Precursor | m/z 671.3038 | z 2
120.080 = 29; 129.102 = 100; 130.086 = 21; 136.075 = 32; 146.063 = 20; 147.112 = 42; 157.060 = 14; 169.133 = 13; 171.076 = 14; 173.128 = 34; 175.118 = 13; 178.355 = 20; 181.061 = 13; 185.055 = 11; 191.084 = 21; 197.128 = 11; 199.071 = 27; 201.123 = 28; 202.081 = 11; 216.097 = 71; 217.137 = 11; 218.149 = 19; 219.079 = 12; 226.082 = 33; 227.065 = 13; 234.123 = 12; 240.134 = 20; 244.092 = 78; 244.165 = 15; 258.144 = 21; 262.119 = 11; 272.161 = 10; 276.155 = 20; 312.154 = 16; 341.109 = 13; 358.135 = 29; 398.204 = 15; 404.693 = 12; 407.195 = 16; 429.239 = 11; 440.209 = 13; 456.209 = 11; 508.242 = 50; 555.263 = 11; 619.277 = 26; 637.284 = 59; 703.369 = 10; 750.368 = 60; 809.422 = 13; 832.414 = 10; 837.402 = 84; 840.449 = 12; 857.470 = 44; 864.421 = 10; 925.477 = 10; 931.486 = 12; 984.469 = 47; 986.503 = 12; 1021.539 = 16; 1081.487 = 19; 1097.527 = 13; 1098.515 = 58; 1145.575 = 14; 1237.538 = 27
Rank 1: NENFSIETMEK - confident
Elemental formula: C56H88N14O22S
Calculated mass: 1340.5918 Da
Error: +0.9 ppm
Intensity explained: 62%
Bonds covered: 9 of 10
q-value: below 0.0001
Observed mass: 1340.593 Da
Fragment ions: 147.112 [y1] | 276.155 [y2] | 407.195 [y3] | 508.242 [y4] | 637.284 [y5] | 750.368 [y6] | 837.402 [y7] | 984.469 [y8] | 1098.515 [y9] | 244.092 [b2] | 358.135 [b3] | 129.102 [y1-H2O] | 130.086 [y1-NH3] | 258.144 [y2-H2O] | 619.277 [y5-H2O] | 1081.487 [y9-NH3] | 226.082 [b2-H2O] | 227.065 [b2-NH3] | 341.109 [b3-NH3] | 216.097 [a2] | 173.128 [int(SI-CO)] | 201.123 [int(SI)] | 234.123 [int(NF-CO)] | 262.119 [int(NF)] | 120.080 [F immonium]

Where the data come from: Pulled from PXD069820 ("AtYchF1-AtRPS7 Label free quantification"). The sample is from Arabidopsis thaliana. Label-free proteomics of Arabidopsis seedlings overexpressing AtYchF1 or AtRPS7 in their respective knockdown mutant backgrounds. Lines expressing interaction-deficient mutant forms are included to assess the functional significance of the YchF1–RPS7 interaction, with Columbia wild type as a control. Sample conditions: material: whole seedlings; time: 11 days old. Proteolysis was carried out with trypsin. The measurements used Orbitrap Fusion Lumos as the mass spectrometer and HCD for fragmentation.